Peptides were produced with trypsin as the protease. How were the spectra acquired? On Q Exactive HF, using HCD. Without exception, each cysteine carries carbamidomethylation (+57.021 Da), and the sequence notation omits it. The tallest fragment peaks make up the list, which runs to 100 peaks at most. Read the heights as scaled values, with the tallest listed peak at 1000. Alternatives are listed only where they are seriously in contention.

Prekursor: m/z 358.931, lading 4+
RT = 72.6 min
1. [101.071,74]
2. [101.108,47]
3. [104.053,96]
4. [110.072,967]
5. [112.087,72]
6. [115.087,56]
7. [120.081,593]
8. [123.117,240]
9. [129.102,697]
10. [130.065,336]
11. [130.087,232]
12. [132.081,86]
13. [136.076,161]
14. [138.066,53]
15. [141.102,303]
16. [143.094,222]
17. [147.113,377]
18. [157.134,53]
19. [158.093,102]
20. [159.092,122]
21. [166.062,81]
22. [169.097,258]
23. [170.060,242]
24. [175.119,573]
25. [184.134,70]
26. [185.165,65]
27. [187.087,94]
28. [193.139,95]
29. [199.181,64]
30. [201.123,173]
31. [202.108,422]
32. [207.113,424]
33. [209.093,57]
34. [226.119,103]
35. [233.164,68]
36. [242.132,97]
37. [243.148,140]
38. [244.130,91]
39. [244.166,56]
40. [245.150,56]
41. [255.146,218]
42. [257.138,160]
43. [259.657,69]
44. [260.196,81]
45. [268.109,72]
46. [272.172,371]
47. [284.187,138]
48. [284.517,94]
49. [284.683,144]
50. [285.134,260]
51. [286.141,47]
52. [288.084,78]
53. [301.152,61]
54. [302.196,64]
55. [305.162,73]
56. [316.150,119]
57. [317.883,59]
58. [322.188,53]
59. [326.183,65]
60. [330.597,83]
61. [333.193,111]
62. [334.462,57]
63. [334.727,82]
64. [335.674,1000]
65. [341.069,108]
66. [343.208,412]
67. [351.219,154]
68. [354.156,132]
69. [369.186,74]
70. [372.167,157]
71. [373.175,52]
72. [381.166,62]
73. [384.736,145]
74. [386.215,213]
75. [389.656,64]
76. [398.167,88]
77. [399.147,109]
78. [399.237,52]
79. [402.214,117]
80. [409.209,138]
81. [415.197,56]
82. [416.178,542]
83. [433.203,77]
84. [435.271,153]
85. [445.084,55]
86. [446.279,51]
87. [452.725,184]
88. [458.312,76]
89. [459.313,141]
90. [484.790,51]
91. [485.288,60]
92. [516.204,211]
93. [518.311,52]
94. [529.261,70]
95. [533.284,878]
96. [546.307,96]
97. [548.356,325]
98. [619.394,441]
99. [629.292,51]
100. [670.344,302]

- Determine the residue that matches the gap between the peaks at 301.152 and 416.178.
  The residue mass of aspartate (D) is 115.027, which matches the gap of 115.026.

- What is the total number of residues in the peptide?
  12 amino acid residues.

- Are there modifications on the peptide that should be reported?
  Yes: deamidation on N2.

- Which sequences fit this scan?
  KN(deam)GDISFHFNPR, probability 95%

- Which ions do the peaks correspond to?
  175.119 (y1) | 272.172 (y2) | 386.215 (y3) | 533.284 (y4) | 670.344 (y5) | 335.674 (y5++) | 409.209 (y6++) | 452.725 (y7++) | 244.130 (b2) | 301.152 (b3) | 416.178 (b4) | 529.261 (b5) | 158.093 (y1-NH3) | 255.146 (y2-NH3) | 369.186 (y3-NH3) | 226.119 (b2-H2O) | 398.167 (b4-H2O) | 399.147 (b4-NH3) | 101.108 (a1) | 286.141 (int GDI) | 288.084 (int N(deam)GD) | 316.150 (int DIS) | 354.156 (int SFH-H2O) | 372.167 (int SFH) | 373.175 (int GDIS) | 110.072 (imm(H)) | 112.087 (imm(R-NH3)) | 120.081 (imm(F))

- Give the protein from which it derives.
  32 kDa beta-galactoside-binding lectin (lec-1, P36573, Caenorhabditis elegans), residues 186 to 197.